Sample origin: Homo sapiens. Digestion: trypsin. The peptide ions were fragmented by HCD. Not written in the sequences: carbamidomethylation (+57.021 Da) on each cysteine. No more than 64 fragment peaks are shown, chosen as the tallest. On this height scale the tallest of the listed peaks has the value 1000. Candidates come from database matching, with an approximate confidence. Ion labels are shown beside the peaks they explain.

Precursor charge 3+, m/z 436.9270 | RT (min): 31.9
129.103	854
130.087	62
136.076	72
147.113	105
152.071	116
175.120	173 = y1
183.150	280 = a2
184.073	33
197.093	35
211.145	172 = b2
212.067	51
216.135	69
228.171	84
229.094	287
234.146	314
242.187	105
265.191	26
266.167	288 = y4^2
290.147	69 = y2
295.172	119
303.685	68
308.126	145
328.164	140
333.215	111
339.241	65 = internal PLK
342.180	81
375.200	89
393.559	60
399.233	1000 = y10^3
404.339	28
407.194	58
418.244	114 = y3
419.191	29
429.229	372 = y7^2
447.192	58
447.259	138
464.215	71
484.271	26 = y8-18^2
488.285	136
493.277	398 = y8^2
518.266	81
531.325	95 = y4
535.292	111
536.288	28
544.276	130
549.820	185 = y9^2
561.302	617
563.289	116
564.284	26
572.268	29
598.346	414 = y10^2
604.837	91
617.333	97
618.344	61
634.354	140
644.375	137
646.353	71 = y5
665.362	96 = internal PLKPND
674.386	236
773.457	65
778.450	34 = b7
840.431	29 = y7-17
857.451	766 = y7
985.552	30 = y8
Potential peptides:
* LPLKPNDLKN[Deamidated]R	99%
Error: +2.3 ppm
Bonds covered: 9 of 10
Protein: Anoctamin-6 (ANO6, Q4KMQ2)
Position in protein: 144-154
Measured neutral mass: 1307.759 Da